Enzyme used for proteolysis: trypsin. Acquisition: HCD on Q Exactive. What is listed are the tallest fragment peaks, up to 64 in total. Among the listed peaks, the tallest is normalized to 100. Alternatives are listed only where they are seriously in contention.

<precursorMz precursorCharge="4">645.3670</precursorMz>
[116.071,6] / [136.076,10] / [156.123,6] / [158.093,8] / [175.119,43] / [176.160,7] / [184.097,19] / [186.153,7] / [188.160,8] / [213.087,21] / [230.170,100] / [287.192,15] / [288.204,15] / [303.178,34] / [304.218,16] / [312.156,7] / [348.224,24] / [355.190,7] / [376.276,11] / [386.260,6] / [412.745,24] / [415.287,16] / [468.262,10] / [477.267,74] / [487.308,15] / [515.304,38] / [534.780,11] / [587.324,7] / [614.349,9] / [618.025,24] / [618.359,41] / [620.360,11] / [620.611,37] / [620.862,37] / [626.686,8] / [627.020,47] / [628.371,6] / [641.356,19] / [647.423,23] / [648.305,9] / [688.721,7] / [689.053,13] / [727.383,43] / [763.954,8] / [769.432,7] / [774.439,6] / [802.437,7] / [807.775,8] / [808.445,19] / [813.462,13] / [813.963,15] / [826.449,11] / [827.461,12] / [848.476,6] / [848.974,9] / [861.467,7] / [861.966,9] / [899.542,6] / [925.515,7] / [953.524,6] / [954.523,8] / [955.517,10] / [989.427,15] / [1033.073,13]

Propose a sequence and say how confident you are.
(+229.16)-GK(+100.02)PDVVVK(+229.16)EDEEYK(+229.16)R, probability 90%

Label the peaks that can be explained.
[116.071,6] ? / [136.076,10] immonium Y / [156.123,6] ? / [158.093,8] y1-17 / [175.119,43] y1 / [176.160,7] ? / [184.097,19] ? / [186.153,7] ? / [188.160,8] ? / [213.087,21] ? / [230.170,100] whole tag / [287.192,15] b1 / [288.204,15] ? / [303.178,34] ? / [304.218,16] ? / [312.156,7] int PDV / [348.224,24] y3^2 / [355.190,7] b4-18^2 / [376.276,11] ? / [386.260,6] ? / [412.745,24] y4^2 / [415.287,16] ? / [468.262,10] y5-18^2 / [477.267,74] y5^2 / [487.308,15] a2 / [515.304,38] b2 / [534.780,11] y6^2 / [587.324,7] ? / [614.349,9] ? / [618.025,24] y11^3 / [618.359,41] y11^3 isotope / [620.360,11] ? / [620.611,37] ? / [620.862,37] ? / [626.686,8] ? / [627.020,47] ? / [628.371,6] ? / [641.356,19] ? / [647.423,23] ? / [648.305,9] ? / [688.721,7] y13^3 / [689.053,13] y13^3 isotope / [727.383,43] b4 / [763.954,8] ? / [769.432,7] ? / [774.439,6] ? / [802.437,7] ? / [807.775,8] ? / [808.445,19] b5-18 / [813.462,13] b10^2 / [813.963,15] b10^2 isotope / [826.449,11] b5 / [827.461,12] y9^2 / [848.476,6] ? / [848.974,9] ? / [861.467,7] ? / [861.966,9] ? / [899.542,6] ? / [925.515,7] b6 / [953.524,6] y5 / [954.523,8] ? / [955.517,10] ? / [989.427,15] ? / [1033.073,13] ?

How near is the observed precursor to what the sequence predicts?
+5.0 ppm, based on a calculated m/z of 645.3637.